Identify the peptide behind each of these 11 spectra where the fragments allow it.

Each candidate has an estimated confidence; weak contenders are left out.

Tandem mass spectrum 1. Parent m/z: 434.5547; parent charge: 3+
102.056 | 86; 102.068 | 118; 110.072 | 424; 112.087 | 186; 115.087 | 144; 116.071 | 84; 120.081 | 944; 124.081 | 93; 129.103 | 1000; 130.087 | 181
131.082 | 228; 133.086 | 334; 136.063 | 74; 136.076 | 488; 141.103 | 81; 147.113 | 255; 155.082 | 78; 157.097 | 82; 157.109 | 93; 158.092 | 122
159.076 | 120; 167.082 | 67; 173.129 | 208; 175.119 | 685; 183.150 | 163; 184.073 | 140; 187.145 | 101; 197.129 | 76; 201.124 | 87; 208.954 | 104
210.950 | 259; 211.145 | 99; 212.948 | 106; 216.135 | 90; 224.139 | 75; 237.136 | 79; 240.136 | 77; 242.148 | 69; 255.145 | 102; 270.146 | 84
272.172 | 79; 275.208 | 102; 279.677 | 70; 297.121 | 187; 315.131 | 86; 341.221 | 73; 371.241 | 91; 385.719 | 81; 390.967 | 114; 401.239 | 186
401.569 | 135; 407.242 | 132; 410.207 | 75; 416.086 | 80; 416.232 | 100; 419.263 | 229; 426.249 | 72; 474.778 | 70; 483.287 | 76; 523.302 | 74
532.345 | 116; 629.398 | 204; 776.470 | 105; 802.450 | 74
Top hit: SAS[Phospho]SIFPLGSKK
Reliability: toss-up
Competing matches: SASS[Phospho]IFPLGSKK (toss-up)
The doubt is over which residue is modified.
Neutral mass: 1300.642 Da
Interpreted peaks, assuming the first:
| m/z | ion |
|---|---|
| 129.10 | y1-H2O |
| 120.08 | immonium F |
| 147.11 | y1 |
| 419.26 | y4 |
| 131.08 | a2 |
| 629.40 | y6 |
| 130.09 | y1-NH3 |
| 159.08 | b2 |
| 532.35 | y5 |
| 776.47 | y7 |
| 275.21 | y2 |
| 315.13 | b4-H3PO4 |
| 483.29 | int PLGSK |
| 523.30 | y10-H3PO4 2+ |

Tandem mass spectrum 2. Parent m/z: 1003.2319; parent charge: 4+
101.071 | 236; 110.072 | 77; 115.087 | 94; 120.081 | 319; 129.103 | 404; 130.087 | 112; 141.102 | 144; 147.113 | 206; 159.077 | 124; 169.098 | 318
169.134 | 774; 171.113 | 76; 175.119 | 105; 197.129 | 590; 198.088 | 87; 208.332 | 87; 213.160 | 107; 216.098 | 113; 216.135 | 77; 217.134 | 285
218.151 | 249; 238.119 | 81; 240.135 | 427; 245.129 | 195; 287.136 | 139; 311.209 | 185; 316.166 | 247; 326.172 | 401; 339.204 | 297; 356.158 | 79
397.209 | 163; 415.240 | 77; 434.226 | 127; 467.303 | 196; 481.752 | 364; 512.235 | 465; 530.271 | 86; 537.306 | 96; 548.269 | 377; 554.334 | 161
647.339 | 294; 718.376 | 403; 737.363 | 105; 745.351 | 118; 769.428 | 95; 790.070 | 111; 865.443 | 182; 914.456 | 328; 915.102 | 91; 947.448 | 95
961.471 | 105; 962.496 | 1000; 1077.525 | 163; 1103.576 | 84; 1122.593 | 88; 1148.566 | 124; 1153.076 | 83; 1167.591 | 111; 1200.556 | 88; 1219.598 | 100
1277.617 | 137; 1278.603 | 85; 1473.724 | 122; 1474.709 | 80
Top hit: none found
Neutral mass: 4008.898 Da

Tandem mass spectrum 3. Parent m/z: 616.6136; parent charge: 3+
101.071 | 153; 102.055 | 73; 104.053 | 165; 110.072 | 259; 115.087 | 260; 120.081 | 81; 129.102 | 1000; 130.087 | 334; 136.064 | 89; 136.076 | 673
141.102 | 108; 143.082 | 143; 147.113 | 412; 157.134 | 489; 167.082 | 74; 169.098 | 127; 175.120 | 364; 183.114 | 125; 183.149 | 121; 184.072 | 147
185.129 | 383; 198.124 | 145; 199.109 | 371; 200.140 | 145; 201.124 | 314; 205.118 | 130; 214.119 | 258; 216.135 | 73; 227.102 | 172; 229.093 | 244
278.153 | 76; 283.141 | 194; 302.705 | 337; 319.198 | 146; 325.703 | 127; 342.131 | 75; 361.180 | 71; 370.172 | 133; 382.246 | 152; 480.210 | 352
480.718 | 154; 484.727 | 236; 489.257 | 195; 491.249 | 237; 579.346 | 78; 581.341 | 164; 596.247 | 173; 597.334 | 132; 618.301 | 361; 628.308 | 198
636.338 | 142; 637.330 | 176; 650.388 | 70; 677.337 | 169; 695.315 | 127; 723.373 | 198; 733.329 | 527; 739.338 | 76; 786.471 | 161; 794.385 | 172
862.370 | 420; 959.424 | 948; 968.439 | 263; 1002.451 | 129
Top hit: KSS[Phospho]VNVANPDQHGDATK
Reliability: very likely
Competing matches: KS[Phospho]SVNVANPDQHGDATK (long shot)
The doubt is over which residue is modified.
Elemental formula: C72H119N24O31P; Error: -1.1 ppm; Neutral mass: 1846.819 Da; Order taken from the database: K1-S2, S3-N5, A7-N8, P9-Q11, G13-D14, A15-T16
Interpreted peaks, assuming the first:
| m/z | ion |
|---|---|
| 129.10 | y1-H2O |
| 147.11 | y1 |
| 199.11 | b2-NH3 |
| 130.09 | y1-NH3 |
| 968.44 | y9 |
| 110.07 | immonium H |
| 214.12 | int VN |
| 491.25 | y5 |
| 484.73 | y9 2+ |
| 628.31 | y6 |
| 283.14 | int ANP |
| 596.25 | b5 |
| 480.72 | b9-NH3 2+ |
| 101.07 | immonium Q |
| 319.20 | y3 |
| 198.12 | b2-H2O |
| 143.08 | b3-H3PO4 2+ |
| 370.17 | y7-NH3 2+ |
| 597.33 | b6-H3PO4 |
| 695.32 | b6 |
| 739.34 | y7-NH3 |
| 216.14 | b2 |

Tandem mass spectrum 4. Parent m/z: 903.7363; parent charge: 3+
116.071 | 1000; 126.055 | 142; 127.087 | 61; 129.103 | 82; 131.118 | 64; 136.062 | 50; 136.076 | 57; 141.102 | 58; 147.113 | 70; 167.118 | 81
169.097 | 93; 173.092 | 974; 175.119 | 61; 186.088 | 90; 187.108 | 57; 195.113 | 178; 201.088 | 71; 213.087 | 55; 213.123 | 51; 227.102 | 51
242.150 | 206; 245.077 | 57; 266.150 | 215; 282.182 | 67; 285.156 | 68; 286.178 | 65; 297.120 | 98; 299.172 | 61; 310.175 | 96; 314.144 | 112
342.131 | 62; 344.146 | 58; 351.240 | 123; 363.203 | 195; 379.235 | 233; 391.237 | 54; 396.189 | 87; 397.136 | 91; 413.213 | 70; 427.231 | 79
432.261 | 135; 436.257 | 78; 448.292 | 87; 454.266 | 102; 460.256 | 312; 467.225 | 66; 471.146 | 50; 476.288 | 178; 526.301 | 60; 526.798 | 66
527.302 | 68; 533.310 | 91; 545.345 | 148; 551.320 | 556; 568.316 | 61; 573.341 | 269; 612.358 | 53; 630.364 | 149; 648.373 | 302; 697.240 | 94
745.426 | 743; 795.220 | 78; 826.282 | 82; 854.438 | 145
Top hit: no peptide assigned
Neutral mass: 2708.187 Da

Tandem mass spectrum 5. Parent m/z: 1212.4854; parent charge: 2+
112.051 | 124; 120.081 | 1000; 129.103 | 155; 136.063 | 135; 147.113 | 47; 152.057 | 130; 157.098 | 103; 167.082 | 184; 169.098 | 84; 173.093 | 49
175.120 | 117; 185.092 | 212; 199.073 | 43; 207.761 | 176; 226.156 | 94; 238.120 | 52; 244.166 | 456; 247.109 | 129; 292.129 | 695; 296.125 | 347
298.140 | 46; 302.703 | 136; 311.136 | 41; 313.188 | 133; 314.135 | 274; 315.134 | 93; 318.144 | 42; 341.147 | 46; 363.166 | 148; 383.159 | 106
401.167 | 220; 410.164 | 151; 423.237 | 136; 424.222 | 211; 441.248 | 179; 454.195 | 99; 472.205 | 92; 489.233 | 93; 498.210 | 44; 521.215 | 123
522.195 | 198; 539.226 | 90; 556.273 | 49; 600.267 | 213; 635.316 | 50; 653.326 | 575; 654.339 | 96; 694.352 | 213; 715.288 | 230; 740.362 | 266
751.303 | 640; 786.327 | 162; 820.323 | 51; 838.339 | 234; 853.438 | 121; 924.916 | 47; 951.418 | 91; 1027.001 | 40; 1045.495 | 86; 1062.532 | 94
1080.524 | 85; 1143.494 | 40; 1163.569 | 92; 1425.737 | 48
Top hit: unidentified
Neutral mass: 2422.956 Da

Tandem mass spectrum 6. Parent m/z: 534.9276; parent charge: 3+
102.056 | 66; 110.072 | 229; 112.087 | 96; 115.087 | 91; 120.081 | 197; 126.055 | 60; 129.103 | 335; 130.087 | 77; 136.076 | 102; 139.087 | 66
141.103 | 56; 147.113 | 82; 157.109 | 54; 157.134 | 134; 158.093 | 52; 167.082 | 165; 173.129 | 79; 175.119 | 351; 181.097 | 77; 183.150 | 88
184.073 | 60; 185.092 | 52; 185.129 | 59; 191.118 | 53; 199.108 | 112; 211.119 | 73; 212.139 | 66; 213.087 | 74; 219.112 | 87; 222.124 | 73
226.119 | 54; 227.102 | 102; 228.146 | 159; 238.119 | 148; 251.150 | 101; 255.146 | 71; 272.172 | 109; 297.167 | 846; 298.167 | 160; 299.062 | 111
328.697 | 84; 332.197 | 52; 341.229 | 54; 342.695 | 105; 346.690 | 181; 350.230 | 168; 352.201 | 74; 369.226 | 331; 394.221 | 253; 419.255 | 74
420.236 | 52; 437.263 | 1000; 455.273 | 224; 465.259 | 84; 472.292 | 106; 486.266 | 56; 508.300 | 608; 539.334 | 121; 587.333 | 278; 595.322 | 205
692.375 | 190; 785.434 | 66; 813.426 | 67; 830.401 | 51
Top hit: LARYT[Phospho]PEPPEPPR
Reliability: near certain
Elemental formula: C69H108N19O23P; Error: +0.4 ppm; Neutral mass: 1601.761 Da; Order taken from the database: L1-A2, Y4-E7, P9-E10
Interpreted peaks:
| m/z | ion |
|---|---|
| 175.12 | y1 |
| 369.23 | y3 |
| 587.33 | b5-H3PO4 |
| 595.32 | y5 |
| 692.38 | y6 |
| 346.69 | y6 2+ |
| 298.17 | y5 2+ |
| 157.13 | a2 |
| 272.17 | y2 |
| 342.70 | b6-H3PO4 2+ |
| 136.08 | immonium Y |
| 112.09 | immonium R-NH3 |
| 352.20 | y3-NH3 |
| 255.15 | y2-NH3 |
| 813.43 | b7-H3PO4 |
| 102.06 | immonium E |
| 185.13 | b2 |
| 157.11 | y1-H2O |
| 341.23 | b3 |
| 158.09 | y1-NH3 |

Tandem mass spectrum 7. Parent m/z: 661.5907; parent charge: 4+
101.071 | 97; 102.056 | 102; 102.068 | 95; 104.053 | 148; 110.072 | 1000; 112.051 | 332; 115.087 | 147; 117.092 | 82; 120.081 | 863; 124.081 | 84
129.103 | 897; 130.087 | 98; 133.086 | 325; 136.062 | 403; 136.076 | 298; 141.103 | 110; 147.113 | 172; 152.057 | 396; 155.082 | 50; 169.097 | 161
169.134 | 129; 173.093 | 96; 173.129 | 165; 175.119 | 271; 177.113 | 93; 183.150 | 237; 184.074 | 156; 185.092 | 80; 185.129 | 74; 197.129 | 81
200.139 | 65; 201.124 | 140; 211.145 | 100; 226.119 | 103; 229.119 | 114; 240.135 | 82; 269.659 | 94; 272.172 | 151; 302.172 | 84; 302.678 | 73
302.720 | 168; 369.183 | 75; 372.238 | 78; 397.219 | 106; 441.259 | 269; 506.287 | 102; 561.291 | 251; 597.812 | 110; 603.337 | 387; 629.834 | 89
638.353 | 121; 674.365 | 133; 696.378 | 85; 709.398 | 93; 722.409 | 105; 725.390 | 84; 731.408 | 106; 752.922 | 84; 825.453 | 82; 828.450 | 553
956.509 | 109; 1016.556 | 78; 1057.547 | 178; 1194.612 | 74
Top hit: unidentified
Neutral mass: 2642.334 Da

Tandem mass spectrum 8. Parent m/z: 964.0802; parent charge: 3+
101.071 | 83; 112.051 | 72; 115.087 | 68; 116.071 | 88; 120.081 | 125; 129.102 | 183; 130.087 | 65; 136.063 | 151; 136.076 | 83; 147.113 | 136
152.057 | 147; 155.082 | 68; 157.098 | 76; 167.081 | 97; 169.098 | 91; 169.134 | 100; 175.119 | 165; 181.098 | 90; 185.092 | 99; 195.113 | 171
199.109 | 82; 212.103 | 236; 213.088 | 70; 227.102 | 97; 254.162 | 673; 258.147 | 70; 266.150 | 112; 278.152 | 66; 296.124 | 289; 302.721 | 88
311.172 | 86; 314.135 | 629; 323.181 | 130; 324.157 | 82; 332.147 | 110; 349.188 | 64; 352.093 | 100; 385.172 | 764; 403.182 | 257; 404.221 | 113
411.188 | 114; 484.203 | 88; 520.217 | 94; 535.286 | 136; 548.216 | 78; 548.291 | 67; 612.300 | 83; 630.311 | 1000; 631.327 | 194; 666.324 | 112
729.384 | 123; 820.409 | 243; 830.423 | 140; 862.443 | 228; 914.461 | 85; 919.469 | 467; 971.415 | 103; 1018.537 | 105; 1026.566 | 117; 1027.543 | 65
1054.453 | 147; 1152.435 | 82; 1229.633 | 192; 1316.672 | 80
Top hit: unassigned
Neutral mass: 2889.219 Da

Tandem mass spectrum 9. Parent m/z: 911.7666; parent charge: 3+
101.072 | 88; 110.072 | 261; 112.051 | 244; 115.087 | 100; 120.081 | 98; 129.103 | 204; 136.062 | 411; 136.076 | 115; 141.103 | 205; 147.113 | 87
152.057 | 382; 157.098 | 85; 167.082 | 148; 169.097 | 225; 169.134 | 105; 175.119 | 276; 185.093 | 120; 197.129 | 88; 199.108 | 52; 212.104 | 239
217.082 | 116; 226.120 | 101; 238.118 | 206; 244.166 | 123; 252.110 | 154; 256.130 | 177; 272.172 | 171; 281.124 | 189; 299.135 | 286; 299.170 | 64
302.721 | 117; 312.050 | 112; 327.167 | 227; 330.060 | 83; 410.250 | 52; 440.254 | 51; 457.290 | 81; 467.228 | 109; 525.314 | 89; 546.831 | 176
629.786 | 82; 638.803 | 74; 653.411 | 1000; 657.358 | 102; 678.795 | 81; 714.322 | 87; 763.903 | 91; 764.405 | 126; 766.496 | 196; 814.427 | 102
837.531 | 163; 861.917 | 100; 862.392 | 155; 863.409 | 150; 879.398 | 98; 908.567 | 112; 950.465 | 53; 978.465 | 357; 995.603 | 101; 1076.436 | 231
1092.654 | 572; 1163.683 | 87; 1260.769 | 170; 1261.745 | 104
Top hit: unknown
Neutral mass: 2732.278 Da

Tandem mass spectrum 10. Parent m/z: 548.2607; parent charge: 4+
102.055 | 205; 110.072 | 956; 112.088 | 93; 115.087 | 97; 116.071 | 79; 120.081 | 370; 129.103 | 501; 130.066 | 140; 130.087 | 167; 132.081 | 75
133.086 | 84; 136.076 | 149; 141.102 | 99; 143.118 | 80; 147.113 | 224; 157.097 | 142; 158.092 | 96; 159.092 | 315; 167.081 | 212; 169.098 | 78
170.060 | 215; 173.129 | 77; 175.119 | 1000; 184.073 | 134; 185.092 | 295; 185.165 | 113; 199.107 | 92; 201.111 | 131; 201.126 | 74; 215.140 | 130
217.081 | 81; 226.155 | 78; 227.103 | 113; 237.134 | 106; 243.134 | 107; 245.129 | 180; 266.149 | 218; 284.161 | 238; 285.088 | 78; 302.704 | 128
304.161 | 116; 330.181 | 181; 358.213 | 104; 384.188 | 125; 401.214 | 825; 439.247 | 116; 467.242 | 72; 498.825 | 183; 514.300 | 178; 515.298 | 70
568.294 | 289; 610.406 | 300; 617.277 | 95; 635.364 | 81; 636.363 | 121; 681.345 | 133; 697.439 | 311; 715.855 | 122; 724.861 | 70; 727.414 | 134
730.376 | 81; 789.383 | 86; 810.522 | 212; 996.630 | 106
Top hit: S[Phospho]FLHGFRPGPGPESELPER via the M+1 peak
Reliability: near certain
Elemental formula: C95H142N27O31P; Neutral mass: 2189.014 Da (M+1 peak); Order taken from the database: S1-G11, P12-E13, S14-E15
Interpreted peaks:
| m/z | ion |
|---|---|
| 175.12 | y1 |
| 110.07 | immonium H |
| 401.21 | y3 |
| 120.08 | immonium F |
| 568.29 | b11-H3PO4 2+ |
| 102.06 | immonium E |
| 330.18 | b3-H3PO4 |
| 514.30 | y4 |
| 681.35 | b13-H3PO4 2+ |
| 201.11 | y3 2+ |
| 215.14 | int EL-CO |
| 384.19 | y3-NH3 |
| 304.16 | y2 |
| 227.10 | int PE |
| 243.13 | int EL |
| 158.09 | y1-NH3 |
| 617.28 | b11 2+ |
| 112.09 | immonium R-NH3 |
| 199.11 | int PE-CO |
| 789.38 | b15-H3PO4 2+ |
| 730.38 | y6 |
| 217.08 | int ES |
| 467.24 | b4-H3PO4 |
| 515.30 | y4 13C |
| 724.86 | b14-H3PO4 2+ |

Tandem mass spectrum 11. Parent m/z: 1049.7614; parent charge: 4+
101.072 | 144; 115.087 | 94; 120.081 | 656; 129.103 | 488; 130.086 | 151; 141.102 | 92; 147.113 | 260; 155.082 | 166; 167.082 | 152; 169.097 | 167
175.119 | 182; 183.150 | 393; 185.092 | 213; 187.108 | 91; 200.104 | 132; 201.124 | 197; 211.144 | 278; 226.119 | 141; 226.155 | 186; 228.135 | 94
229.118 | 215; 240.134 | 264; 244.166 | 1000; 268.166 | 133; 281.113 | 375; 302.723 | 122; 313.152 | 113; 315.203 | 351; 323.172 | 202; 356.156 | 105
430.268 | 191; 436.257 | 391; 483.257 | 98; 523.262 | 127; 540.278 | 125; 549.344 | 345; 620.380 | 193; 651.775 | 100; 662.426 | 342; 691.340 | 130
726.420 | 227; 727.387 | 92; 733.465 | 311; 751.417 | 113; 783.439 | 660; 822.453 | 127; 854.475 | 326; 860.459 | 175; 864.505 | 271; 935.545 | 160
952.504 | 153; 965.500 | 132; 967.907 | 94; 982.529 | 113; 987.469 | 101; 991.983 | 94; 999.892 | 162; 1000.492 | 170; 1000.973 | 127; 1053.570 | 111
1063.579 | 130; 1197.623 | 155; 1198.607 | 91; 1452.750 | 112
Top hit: unassigned
Neutral mass: 4195.016 Da

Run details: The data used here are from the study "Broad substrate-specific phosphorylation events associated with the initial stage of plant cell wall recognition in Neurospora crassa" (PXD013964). In terms of species, the sample is from Neurospora crassa. Acquisition instrument: Q Exactive.